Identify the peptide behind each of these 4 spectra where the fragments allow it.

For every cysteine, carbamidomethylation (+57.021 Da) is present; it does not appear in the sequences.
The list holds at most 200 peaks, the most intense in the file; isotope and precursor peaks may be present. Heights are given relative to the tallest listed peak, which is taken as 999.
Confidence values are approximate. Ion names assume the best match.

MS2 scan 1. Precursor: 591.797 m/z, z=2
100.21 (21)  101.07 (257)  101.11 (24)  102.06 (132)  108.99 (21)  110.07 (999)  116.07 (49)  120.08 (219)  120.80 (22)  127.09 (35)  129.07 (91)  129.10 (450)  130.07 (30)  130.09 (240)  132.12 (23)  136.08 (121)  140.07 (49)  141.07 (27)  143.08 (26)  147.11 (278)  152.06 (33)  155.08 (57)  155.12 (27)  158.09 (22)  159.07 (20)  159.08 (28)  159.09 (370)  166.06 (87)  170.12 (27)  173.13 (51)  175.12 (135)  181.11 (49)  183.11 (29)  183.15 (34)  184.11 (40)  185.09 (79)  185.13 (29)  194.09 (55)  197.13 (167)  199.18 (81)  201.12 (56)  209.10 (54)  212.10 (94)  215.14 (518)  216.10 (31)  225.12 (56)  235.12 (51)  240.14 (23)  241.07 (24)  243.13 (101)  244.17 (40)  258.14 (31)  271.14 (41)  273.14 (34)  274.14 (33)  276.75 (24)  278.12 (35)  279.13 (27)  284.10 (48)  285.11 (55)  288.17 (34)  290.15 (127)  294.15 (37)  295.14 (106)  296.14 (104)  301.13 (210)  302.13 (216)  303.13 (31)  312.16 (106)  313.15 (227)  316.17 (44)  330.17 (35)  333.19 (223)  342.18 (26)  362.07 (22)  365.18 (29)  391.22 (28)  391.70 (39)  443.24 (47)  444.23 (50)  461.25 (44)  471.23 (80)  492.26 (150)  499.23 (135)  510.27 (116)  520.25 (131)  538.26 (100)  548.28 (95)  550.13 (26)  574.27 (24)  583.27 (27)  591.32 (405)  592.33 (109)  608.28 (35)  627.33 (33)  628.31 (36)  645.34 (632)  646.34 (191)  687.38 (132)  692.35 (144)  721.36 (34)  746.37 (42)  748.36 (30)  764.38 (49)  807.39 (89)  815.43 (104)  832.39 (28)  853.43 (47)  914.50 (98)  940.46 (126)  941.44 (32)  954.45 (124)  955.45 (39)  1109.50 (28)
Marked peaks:
y1+ +K 147.11
y2+ +W 333.19
y3+ +Q 461.25
y4+ +S 548.28
y5+ +P 645.34
y6++ +H 391.70
y7+ +A 853.43
y8+ +S 940.46
b2+ +EL 243.13
b3+ +S 330.17
b5+ +AH 538.26
y1-H2O+ 129.10
y1-NH3+ 130.09
y2-NH3+ 316.17
y3-H2O+ 443.24
y3-NH3+ 444.23
y5-H2O+ 627.33
y5-NH3+ 628.31
y6-H2O+ 764.38
b2-H2O+ 225.12
b3-H2O+ 312.16
b5-H2O+ 520.25
b8-H2O+ 832.39
a1+ 102.06
a2+ 215.14
a5+ 510.27
internal SA-H2O 141.07
internal SA 159.07
internal LS-CO 173.13
internal AH-CO 181.11
internal LS-H2O 183.11
internal PS 185.09
internal LS 201.12
internal AH 209.10
internal SQ 216.10
internal HP 235.12
internal SAH-H2O 278.12
internal PSQ-H2O 295.14
internal SAH 296.14
internal PSQ 313.15
internal PSQW 499.23
Imm-Q 101.07
Imm-K 101.11
Imm-H 110.07
Imm-W 159.09
y5+ 13C 646.34
Proposed peptides: {"ELSAHPSQWK": "99%"}
Elemental formula: C53H79N15O16; Explained intensity: 60%; Measured neutral mass: 1181.579 Da

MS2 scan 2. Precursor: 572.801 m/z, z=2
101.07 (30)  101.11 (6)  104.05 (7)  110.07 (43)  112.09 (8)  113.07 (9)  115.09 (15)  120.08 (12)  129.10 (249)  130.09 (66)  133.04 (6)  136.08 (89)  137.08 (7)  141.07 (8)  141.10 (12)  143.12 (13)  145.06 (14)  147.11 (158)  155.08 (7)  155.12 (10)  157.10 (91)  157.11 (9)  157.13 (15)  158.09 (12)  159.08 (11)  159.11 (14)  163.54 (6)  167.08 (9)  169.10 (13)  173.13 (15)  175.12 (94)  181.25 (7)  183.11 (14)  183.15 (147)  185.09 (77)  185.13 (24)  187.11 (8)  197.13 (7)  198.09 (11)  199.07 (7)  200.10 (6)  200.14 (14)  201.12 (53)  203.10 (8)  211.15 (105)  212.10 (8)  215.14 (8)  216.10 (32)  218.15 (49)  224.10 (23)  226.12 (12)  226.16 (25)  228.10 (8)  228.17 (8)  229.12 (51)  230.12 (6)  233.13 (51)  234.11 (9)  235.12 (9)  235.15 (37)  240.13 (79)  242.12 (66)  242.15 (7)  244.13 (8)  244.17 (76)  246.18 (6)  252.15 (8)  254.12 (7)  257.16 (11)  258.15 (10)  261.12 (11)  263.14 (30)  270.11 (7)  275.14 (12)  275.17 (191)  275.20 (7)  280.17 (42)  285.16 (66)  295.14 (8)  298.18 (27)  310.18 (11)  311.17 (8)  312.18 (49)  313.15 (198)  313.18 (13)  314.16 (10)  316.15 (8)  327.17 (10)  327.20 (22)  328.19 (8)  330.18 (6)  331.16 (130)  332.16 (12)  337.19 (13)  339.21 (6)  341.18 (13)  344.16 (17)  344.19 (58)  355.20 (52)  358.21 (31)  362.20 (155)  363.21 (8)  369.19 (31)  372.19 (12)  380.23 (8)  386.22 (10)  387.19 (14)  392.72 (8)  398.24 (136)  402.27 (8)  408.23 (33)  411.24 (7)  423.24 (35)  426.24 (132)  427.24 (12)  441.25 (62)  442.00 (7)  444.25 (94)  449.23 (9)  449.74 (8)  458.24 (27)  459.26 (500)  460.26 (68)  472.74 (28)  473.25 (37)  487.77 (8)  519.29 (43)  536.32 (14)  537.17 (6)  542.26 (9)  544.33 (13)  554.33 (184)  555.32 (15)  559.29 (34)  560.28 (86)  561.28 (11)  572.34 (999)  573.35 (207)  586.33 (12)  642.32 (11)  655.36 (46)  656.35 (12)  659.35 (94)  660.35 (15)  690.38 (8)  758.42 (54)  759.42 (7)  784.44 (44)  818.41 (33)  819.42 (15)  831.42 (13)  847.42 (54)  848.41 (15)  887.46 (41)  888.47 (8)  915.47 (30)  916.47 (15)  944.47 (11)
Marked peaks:
y1+ +R 175.12
y3+ +PN 386.22
y4+ +S 473.25
y5+ +S 560.28
y6+ +V 659.35
y7+ +V 758.42
y8+ +E 887.46
b2+ +AS 159.08
b3+ +V 258.15
b4+ +E 387.19
y1-H2O+ 157.11
y1-NH3+ 158.09
y3-NH3+ 369.19
y5-H2O+ 542.26
y6-NH3+ 642.32
b2-H2O+ 141.07
b3-H2O+ 240.13
Imm-R-NH3 112.09
y6+ 13C 660.35
y8+ 13C 888.47
Proposed peptides: {"ASVEVVSSPNR": "90%"}
Elemental formula: C47H81N15O18; Explained intensity: 9%; Measured neutral mass: 1143.587 Da

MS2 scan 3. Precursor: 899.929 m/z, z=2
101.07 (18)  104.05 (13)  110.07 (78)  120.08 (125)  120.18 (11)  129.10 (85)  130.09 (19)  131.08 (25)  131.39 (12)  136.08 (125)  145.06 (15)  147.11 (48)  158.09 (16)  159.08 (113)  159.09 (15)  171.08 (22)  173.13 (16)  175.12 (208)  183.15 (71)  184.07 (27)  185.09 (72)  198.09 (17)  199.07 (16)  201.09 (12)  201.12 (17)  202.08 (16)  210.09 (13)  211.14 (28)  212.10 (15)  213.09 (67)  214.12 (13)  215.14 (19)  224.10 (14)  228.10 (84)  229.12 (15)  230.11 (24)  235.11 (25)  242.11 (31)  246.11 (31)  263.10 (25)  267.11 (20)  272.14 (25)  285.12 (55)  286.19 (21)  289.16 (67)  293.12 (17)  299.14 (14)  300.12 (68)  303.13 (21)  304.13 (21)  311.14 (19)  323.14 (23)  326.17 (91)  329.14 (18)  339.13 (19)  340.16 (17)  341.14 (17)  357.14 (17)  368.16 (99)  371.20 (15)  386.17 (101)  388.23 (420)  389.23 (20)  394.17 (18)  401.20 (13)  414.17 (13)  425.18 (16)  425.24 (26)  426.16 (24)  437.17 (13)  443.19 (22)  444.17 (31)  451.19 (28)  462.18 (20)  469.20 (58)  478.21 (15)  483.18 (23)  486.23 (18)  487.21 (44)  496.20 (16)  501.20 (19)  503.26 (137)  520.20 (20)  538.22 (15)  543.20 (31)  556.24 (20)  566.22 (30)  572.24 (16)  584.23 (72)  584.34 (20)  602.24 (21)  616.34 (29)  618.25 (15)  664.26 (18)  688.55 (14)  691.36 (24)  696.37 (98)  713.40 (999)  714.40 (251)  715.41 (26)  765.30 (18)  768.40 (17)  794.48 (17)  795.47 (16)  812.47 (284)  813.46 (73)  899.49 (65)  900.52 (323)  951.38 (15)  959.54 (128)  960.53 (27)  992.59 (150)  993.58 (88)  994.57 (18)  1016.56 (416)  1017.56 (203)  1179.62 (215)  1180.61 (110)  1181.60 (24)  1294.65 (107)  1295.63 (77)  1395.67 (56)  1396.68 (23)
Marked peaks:
y1+ +R 175.12
y2+ +N 289.16
y3+ +V 388.23
y4+ +D 503.26
y5+ +I 616.34
y6+ +P 713.40
y7+ +V 812.47
y8+ +F 959.54
y9+ +G 1016.56
y10+ +Y 1179.62
y11+ +D 1294.65
y12+ +T 1395.67
b2+ +TG 159.08
b3+ +S 246.11
b4+ +G 303.13
y1-NH3+ 158.09
y2-NH3+ 272.14
y3-NH3+ 371.20
y4-NH3+ 486.23
y6-NH3+ 696.37
b3-H2O+ 228.10
b4-H2O+ 285.12
b5-H2O+ 386.17
b6-H2O+ 487.21
b7-H2O+ 602.24
b8-H2O+ 765.30
a2+ 131.08
internal GS 145.06
internal PI-CO 183.15
internal GSG-H2O 184.07
internal ID-CO 201.12
internal GSG 202.08
internal PI 211.14
internal VN 214.12
internal ID 229.12
internal PID 326.17
internal DVN 329.14
internal YGF 368.16
internal VPID 425.24
Imm-F 120.08
Imm-Y 136.08
y3+ 13C 389.23
y6+ 13C 714.40
y7+ 13C 813.46
y9+ 13C 1017.56
y12+ 13C 1396.68
Proposed peptides: {"TGSGTTDYGFVPIDVNR": "99%"}
Elemental formula: C78H119N21O28; Explained intensity: 66%; Measured neutral mass: 1797.843 Da

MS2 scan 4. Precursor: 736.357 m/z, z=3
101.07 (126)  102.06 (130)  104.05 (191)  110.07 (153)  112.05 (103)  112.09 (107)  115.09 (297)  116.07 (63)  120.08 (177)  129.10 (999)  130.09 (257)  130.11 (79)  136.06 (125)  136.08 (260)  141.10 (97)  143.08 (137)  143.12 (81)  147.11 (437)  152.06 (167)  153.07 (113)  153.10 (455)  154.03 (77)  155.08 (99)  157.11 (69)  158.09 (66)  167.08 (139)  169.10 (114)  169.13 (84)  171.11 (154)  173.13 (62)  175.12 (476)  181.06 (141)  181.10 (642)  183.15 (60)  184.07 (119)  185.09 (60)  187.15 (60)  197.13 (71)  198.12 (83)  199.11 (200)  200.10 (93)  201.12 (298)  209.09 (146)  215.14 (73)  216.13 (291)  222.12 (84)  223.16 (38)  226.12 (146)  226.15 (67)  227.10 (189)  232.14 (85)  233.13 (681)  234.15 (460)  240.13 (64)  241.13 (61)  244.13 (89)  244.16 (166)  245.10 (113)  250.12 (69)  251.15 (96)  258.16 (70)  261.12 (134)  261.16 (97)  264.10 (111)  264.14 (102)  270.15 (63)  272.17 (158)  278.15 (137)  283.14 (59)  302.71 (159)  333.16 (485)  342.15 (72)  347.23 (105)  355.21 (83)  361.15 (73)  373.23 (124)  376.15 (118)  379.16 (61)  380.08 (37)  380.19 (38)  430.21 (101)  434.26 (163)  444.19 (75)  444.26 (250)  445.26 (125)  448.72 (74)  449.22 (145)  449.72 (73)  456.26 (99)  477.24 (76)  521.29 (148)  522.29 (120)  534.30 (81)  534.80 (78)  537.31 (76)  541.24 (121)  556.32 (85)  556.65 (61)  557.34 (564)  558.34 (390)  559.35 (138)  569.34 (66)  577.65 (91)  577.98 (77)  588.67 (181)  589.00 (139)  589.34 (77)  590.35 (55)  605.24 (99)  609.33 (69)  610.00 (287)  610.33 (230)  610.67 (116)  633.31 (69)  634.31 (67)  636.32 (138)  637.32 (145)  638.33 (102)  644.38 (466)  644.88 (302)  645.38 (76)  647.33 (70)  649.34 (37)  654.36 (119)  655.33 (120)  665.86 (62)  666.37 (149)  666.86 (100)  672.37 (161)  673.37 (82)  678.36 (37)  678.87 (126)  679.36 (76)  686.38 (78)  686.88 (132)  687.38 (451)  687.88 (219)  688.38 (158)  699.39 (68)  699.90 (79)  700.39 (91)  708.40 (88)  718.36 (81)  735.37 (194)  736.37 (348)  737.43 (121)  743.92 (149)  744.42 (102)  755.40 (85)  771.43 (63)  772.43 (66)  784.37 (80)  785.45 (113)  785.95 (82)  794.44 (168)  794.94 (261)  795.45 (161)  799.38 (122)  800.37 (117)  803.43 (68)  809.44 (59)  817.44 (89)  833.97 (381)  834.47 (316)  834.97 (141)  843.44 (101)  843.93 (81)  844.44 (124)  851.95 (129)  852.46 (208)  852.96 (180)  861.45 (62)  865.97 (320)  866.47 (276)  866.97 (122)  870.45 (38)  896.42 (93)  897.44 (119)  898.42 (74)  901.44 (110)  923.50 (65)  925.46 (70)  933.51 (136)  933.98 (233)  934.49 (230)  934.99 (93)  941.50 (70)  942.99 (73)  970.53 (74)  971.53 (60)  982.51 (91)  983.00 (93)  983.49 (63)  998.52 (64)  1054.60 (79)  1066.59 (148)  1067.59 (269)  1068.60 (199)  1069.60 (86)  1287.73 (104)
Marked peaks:
y1+ +K 147.11
y2+ +S 234.15
y3+ +L 347.23
y4+ +S 434.26
y6+ +GV 590.35
y12+ 1287.73
y12++ 644.38
y13++ +Q 708.40
y14++ +A 743.92
y15++ +M[Oxidation] 817.44
y16++ +P 865.97
y17+++ +P 610.00
b3+ +[Gln->pyro-Glu]-QS[Phospho]T 380.08
y1-H2O+ 129.10
y1-NH3+ 130.09
y2-H2O+ 216.13
y13-H2O++ 699.39
y13-NH3++ 699.90
y16-CH4SO++ 833.97
b2-H3PO4+ 181.06
b4-H3PO4+ 379.16
Imm-Q 101.07
Imm-M 104.05
Imm-R-NH3 112.09
Imm-F 120.08
y1-H2O+ 13C 130.11
y17+++ 13C 610.33
y17+++ 13C2 610.67
y12++ 13C 644.88
y12++ 13C2 645.38
y13-NH3++ 13C 700.39
y14++ 13C 744.42
y16-CH4SO++ 13C 834.47
y16-CH4SO++ 13C2 834.97
y16++ 13C 866.47
y16++ 13C2 866.97
Proposed peptides: {"[Gln->pyro-Glu]-QS[Phospho]TPPM[Oxidation]AQPTRPVFGVSLSK": "65%", "[Gln->pyro-Glu]-QST[Phospho]PPM[Oxidation]AQPTRPVFGVSLSK": "35%"}
Measured neutral mass: 2206.049 Da

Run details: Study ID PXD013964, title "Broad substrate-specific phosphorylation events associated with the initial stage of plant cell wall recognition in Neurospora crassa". Organism: Neurospora crassa. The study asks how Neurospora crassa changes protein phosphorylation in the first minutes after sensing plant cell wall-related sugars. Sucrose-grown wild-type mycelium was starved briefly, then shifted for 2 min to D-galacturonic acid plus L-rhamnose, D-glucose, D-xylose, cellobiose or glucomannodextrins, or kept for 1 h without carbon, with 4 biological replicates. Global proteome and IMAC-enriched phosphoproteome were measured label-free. Digestion protease: trypsin. Acquisition was done on Q Exactive.